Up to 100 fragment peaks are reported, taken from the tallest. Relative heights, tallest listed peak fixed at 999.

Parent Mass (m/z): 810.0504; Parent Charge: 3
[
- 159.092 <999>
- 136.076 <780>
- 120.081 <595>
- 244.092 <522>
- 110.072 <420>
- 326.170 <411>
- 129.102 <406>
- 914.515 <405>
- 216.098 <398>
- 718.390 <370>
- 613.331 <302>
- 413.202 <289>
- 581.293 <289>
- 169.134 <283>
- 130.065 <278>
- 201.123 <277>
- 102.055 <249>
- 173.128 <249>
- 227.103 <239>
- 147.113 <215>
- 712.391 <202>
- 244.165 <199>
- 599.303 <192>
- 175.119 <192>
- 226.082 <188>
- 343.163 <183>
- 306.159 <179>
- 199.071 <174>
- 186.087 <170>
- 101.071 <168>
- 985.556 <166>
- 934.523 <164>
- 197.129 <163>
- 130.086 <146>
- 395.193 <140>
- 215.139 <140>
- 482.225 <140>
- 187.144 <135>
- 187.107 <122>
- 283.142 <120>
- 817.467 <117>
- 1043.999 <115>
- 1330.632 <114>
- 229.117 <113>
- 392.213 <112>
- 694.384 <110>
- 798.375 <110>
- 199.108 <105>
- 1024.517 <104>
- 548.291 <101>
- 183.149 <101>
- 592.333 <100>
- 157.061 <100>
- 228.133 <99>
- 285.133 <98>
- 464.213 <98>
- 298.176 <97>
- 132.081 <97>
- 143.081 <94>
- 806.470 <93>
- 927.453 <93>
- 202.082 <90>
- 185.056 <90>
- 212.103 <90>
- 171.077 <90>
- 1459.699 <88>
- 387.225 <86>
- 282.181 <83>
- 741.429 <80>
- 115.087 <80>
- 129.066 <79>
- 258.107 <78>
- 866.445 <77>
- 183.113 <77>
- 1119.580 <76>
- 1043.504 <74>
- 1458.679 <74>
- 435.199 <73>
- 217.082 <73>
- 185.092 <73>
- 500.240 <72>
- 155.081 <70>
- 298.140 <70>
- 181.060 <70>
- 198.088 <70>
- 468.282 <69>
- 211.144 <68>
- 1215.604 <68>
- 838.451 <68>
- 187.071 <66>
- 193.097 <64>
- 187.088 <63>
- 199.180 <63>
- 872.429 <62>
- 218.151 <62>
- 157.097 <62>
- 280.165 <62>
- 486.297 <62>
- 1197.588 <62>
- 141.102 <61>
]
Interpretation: NEVTLEFHQN(deam)DDAPVGLLEMR - 0.98
Elemental formula: C104H162N28O37S
Calculated monoisotopic mass: 2427.1376 Da
Backbone bonds with an ion: 14 of 20
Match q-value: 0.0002
Source protein: FACT complex subunit Ssrp1 (Ssrp, Q05344)
Residues: 144-164
Taxon: Drosophila melanogaster
Order not shown by the fragments: N1-E2, T4-F7, G16-L17
Fragment matches: 101.071 [Q immonium]; 102.055 [E immonium]; 110.072 [H immonium]; 120.081 [F immonium]; 175.119 [y1]; 216.098 [a2]; 226.082 [b2-H2O]; 244.092 [b2]; 306.159 [y2]; 343.163 [b3]; 435.199 [y3]; 548.291 [y4]; 599.303 [y11-H2O++]; 718.390 [y6]; 798.375 [y14++]; 817.467 [y7]; 914.515 [y8]; 985.556 [y9]; 1043.504 [y18++]; 1043.999 [y18++ 13C]; 1197.588 [y11-H2O]; 1215.604 [y11]; 1330.632 [y12]; 1458.679 [y13]

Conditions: Species of origin: Drosophila melanogaster. Protein cleavage by trypsin. Peptides were fragmented with HCD and the spectra were recorded on Q Exactive.